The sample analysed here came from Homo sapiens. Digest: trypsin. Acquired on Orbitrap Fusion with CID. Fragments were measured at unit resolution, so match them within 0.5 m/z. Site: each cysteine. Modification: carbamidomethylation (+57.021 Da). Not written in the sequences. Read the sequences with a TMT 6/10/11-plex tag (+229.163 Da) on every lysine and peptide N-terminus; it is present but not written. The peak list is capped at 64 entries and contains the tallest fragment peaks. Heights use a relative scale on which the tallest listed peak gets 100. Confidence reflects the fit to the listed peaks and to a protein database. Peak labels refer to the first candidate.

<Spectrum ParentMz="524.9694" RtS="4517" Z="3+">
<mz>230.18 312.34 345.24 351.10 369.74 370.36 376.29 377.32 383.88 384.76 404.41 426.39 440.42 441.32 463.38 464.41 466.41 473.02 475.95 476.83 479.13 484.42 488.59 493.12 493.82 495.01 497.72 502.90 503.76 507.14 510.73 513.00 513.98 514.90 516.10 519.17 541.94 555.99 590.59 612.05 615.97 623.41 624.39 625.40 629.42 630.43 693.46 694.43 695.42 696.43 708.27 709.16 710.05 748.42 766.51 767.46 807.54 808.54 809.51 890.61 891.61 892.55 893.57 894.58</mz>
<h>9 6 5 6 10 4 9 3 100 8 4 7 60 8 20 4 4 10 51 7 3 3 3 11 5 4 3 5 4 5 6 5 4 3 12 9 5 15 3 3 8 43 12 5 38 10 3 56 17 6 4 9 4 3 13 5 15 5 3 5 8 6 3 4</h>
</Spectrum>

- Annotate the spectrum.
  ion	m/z
y1 +K	376.29
y2 +S	463.38
y3 +C	623.41
y4 +A	694.43
y5 +L	807.54
y5++	404.41
y6++ +H	473.02
b4	629.42
b5 +H	766.51
b5++	383.88
b6++ +L	440.42
b7++ +A	475.95
b8++ or y8-H2O++	555.99
parent-H2O+++	519.17
y1 isotope	377.32
y2 isotope	464.41
y3 isotope	624.39
b4 isotope	630.43
y4 isotope	695.42
b5 isotope	767.46
y5 isotope	808.54

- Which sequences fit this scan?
  NTALHLACSK
Probability correct: 0.99

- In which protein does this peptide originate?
  Serine/threonine-protein phosphatase 6 regulatory ankyrin repeat subunit A (ANKRD28, O15084), residues 891 to 900; it is shared, with other genes numbering 1.